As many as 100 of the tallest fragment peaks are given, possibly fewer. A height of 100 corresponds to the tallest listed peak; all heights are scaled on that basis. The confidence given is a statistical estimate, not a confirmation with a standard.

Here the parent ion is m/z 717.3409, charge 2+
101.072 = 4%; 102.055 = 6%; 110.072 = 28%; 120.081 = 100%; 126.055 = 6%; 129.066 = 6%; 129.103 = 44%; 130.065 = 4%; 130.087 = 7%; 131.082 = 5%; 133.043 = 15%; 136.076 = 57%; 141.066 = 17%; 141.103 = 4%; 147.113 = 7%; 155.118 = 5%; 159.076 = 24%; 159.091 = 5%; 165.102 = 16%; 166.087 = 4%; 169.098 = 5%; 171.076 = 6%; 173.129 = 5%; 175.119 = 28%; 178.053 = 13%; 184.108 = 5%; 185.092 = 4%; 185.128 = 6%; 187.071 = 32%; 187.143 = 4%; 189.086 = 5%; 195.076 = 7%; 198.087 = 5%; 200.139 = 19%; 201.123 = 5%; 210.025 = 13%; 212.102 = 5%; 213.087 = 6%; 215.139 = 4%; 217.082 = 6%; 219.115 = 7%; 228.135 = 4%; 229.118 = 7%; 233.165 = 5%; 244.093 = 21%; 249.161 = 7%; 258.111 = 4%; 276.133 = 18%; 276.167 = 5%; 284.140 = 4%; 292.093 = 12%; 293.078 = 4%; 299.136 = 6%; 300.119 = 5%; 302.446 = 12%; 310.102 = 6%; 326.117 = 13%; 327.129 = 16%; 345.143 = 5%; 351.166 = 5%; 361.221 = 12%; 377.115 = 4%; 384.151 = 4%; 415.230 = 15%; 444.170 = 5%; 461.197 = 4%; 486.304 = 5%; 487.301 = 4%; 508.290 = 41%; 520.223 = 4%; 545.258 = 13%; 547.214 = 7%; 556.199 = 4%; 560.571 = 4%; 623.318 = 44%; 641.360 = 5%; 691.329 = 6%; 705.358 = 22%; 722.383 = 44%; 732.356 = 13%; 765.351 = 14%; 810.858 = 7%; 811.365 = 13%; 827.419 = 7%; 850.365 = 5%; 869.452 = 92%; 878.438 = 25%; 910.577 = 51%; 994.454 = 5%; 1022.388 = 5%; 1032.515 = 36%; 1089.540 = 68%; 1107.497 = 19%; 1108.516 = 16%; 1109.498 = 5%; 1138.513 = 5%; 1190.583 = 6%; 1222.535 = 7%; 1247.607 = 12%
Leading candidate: GEGTGYFVDFSVR
Certainty: 0.99
PTMs: none | Calculated mass: 1432.6623 Da | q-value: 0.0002 | Organism: Homo sapiens | Cleavage: one end was not made by the enzyme | Residues whose order the peaks leave open: G1-E2, S11-V12
Marked peaks: 175.119 -> y1, 361.221 -> y3, 508.290 -> y4, 623.318 -> y5, 722.383 -> y6, 869.452 -> y7, 1032.515 -> y8, 1089.540 -> y9, 1190.583 -> y10, 1247.607 -> y11, 187.071 -> b2, 244.093 -> b3, 345.143 -> b4, 811.365 -> b8, 705.358 -> y6-NH3, 327.129 -> b4-H2O, 384.151 -> b5-H2O, 547.214 -> b6-H2O, 159.076 -> a2, 102.055 -> immonium E, 120.081 -> immonium F, 136.076 -> immonium Y

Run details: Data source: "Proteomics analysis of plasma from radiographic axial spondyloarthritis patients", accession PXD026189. The biological source of the sample is Homo sapiens. Enzymatic digestion was performed using trypsin. What were the spectra measured on? Q Exactive HF.